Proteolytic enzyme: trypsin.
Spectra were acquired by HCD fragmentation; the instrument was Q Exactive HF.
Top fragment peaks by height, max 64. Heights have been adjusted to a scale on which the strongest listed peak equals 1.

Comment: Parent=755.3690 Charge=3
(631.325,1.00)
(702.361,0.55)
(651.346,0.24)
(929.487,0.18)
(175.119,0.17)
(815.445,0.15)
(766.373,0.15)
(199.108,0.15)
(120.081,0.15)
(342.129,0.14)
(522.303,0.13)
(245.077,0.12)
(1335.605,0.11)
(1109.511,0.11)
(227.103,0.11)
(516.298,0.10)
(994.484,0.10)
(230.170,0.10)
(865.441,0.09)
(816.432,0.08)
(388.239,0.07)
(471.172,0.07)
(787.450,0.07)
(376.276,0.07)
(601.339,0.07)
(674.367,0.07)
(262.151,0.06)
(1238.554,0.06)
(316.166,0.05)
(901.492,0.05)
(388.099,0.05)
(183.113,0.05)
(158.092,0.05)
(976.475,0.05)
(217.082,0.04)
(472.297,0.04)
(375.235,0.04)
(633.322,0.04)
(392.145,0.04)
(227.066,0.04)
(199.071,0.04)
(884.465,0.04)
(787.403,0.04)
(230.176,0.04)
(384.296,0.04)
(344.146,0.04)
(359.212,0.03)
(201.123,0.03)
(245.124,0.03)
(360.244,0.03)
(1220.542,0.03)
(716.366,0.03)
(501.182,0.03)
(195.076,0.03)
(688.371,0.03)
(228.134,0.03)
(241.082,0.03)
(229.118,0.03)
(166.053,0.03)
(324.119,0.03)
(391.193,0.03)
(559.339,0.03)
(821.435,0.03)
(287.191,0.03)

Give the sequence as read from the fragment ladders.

With a charge of 3+, the precursor at m/z 755.3690 amounts to 2263.085 Da as a neutral molecule.

In the y series, reading runs from the C-terminus and begins at water plus a proton (19.018):
y1 175.119: +156.101 = R
y2 262.151: +87.032 = S
y3 375.235: +113.084 = L/I
y4 522.303: +147.068 = F
y5 651.346: +129.043 = E
y6 766.373: +115.027 = D
y7 865.441: +99.068 = V
y8 994.484: +129.043 = E
y9 1109.511: +115.027 = D
y10 1238.554: +129.043 = E
y11 1335.605: +97.051 = P
Last y -> MH+ (whole peptide): 928.49 = a gap of unknown composition

b ladder (N-terminus first), start = proton (1.007):
b1 287.191: +286.184 = G with the terminal +229.16
b2 388.239: +101.048 = T
b3 516.298: +128.059 = Q
b4 631.325: +115.027 = D
b5 702.361: +71.036 = A
b6 815.445: +113.084 = L/I
b7 929.487: +114.042 = N

Assigned peptide (tmt)-GTQDALNPEDEVDEFLSR, theoretical mass 2263.081 Da. The mass differences alone cannot distinguish L from I.

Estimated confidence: very high
Ion assignments:
  120.08 imm(F)
  158.09 y1-NH3
  175.12 y1
  183.11 int. LS-H2O
  199.11 int. PE-CO
  201.12 int. LS
  217.08 int. ED-CO
  227.07 int. ED-H2O
  227.10 int. PE
  228.13 int. LN
  229.12 int. EV
  230.17 tag ion
  245.08 int. ED
  245.12 y2-NH3
  262.15 y2
  287.19 b1
  324.12 int. PED-H2O
  342.13 int. PED
  344.15 int. DEV
  360.24 a2
  375.24 y3
  388.24 b2
  392.15 int. DEF
  471.17 int. PEDE
  516.30 b3
  522.30 y4
  631.33 b4
  651.35 y5
  674.37 a5
  702.36 b5
  766.37 y6
  787.45 a6
  815.45 b6
  865.44 y7
  901.49 a7
  929.49 b7
  976.48 y8-H2O
  994.48 y8
  1109.51 y9
  1220.54 y10-H2O
  1238.55 y10
  1335.61 y11